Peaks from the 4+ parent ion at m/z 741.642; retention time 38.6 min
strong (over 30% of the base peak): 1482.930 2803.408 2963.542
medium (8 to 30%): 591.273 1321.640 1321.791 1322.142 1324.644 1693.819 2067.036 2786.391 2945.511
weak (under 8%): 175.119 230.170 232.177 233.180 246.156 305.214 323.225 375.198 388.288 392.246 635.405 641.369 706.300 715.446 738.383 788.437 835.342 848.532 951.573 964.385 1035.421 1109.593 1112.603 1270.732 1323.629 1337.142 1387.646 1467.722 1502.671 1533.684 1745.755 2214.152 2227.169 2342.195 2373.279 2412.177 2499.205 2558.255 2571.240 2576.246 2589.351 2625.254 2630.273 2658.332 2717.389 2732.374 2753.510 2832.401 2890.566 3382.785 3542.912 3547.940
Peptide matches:
* [TMTpro]-SMVN[Deamidated]TK[TMTpro]PEK[TMTpro]AEEDSEEAR (0.90)
Mods: a TMTpro tag on the N-terminus, deamidation on N4, a TMTpro tag on K6 and a TMTpro tag on K9
Molecular formula: C106[13C]21H210N26[15N]6O45S
Theoretical neutral mass: 2962.5375 Da
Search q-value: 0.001
Organism: Rattus norvegicus
Observed mass: 2962.539 Da
Order taken from the database: M2-V3, T5-K6, P7-E8, S14-E15
What each peak is:
y1	175.119
y2	246.156
cleaved tag	305.214
y3	375.198
b1	392.246
y5	591.273
y6	706.300
y7	835.342
y8	964.385
y9	1035.421
b6	1270.732
y10	1467.722
y12	1693.819
y14	2227.169
y15	2342.195
b13	2373.279
b15	2589.351
p	2963.542

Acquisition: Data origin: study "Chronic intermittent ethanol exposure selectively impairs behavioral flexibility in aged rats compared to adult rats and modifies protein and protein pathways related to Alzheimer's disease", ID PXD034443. Sample from Rattus norvegicus. Sample conditions: material: hippocampus; time: aged (70 weeks old at start); tmt mix: ethanol gavage and water gavage rats; fraction: 21. Digestion: trypsin. Note that the instrument was Q Exactive HF.